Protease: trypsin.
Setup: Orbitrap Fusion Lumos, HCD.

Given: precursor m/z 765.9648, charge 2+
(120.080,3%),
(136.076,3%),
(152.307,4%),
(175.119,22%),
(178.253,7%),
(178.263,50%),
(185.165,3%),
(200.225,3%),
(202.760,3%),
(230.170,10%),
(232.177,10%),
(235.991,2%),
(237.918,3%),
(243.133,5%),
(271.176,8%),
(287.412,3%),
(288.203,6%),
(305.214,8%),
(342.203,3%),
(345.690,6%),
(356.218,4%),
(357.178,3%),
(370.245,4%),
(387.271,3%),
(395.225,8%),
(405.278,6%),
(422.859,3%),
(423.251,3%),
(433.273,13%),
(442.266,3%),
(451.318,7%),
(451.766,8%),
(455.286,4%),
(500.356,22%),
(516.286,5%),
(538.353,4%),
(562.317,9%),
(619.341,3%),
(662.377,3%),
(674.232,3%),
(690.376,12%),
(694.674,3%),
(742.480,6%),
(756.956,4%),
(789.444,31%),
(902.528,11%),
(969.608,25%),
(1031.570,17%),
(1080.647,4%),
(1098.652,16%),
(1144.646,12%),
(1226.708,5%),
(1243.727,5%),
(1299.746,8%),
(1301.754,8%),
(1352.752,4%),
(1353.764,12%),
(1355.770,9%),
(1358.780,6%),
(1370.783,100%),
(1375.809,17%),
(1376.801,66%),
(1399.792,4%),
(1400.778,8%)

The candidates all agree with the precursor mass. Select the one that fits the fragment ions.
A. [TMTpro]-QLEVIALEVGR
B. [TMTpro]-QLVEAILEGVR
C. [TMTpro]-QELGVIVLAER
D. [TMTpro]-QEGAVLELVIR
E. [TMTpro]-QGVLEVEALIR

(D)
Ion types: b and y; matched: 3 for A, 3 for B, 5 for C, 16 for D and 5 for E.

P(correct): 99%
Ion assignments: 175.119 -> y1, 271.176 -> y2-17, 288.203 -> y2, 305.214 -> whole tag, 342.203 -> int(VLE), 356.218 -> int(LEL), 357.178 -> int(EGAV), 370.245 -> y3-17, 387.271 -> y3, 405.278 -> a1, 433.273 -> b1, 455.286 -> int(VLEL), 500.356 -> y4, 562.317 -> b2, 619.341 -> b3, 662.377 -> a4, 690.376 -> b4, 742.480 -> y6, 756.956 -> precursor-18^2, 789.444 -> b5, 902.528 -> b6, 969.608 -> y9, 1031.570 -> b7, 1080.647 -> y10-18, 1098.652 -> y10, 1144.646 -> b8, 1243.727 -> b9